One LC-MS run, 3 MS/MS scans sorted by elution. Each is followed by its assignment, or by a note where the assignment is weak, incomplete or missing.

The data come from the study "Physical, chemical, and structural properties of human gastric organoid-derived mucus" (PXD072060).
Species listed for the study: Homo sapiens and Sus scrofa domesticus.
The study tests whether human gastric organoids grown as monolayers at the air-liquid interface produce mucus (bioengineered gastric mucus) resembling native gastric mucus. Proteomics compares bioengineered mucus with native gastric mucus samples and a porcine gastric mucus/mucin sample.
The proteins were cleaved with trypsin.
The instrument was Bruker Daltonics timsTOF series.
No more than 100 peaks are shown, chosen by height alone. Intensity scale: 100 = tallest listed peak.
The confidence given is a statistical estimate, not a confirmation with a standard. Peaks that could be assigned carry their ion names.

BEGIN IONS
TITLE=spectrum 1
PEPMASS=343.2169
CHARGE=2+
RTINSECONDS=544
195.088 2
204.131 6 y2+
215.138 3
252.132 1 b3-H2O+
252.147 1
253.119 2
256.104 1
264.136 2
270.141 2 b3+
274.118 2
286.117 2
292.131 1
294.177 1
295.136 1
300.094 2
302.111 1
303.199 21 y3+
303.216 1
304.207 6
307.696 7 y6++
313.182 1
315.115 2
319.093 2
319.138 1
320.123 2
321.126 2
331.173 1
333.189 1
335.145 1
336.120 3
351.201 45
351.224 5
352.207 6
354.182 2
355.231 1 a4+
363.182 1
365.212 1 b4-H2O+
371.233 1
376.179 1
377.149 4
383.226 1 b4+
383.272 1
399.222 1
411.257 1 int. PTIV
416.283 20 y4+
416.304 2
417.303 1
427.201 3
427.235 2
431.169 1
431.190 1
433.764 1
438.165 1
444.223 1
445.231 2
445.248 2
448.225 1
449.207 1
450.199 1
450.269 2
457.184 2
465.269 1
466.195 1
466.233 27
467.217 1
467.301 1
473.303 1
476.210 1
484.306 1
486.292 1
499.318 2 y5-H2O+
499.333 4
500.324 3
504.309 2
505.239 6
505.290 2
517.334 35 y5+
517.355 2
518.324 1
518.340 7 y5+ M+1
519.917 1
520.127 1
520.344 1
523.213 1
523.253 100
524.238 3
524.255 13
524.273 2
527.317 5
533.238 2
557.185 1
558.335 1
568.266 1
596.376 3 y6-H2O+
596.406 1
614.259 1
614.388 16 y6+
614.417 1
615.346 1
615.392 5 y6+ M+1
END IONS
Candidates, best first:
1. APTIVGK (0.98)

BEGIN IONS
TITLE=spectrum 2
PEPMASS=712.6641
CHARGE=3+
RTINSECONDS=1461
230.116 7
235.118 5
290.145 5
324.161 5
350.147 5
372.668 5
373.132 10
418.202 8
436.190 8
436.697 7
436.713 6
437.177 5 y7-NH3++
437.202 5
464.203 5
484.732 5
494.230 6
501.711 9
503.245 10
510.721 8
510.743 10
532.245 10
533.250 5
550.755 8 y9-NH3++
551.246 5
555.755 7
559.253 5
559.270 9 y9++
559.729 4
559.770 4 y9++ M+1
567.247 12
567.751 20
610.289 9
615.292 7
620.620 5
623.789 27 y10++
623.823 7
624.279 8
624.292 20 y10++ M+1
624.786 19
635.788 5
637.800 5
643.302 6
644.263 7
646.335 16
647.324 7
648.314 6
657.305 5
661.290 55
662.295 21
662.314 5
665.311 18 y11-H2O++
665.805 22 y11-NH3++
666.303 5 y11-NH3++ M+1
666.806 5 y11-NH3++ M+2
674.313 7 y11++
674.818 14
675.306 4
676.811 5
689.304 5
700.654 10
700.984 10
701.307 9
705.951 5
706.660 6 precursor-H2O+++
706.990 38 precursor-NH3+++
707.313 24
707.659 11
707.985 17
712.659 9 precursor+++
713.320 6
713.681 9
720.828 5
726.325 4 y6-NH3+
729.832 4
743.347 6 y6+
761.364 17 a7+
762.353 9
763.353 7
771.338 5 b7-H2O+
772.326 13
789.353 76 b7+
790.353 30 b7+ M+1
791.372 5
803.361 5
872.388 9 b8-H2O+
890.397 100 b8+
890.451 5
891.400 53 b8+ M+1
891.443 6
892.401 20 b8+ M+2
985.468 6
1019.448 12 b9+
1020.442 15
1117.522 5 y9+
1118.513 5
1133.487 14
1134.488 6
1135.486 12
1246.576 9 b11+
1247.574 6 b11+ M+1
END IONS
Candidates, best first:
1. LPSAPC[Carbamidomethyl]YTELNM[Oxidation]AAC[Carbamidomethyl]FFK (0.65)
2. LPSAPC[Carbamidomethyl]YTENLM[Oxidation]AAC[Carbamidomethyl]FFK (0.10)
3. anything else (0.25)
Two adjacent residues could be the other way round.

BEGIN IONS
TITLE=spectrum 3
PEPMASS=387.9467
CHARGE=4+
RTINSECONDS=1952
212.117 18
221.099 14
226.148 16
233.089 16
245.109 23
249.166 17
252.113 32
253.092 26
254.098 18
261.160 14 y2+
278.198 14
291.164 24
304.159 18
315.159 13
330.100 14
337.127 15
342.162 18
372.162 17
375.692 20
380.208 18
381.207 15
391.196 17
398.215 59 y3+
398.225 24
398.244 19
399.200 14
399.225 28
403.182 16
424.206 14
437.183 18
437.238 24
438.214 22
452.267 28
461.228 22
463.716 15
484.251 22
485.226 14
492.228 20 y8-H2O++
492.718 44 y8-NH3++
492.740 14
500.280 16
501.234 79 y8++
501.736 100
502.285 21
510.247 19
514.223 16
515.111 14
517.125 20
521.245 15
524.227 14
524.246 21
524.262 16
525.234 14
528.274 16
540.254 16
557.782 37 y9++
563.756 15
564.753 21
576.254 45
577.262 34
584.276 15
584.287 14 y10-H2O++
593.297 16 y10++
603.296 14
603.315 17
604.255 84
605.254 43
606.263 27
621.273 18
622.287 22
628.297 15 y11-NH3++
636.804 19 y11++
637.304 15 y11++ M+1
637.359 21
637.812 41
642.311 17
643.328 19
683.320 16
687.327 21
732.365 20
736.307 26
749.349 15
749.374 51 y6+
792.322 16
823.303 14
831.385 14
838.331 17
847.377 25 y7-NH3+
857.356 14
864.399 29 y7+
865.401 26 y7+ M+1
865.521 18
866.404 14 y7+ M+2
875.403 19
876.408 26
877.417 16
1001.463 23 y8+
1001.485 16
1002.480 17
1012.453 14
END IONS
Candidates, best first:
1. LYSAIHDFGFHNK (0.99)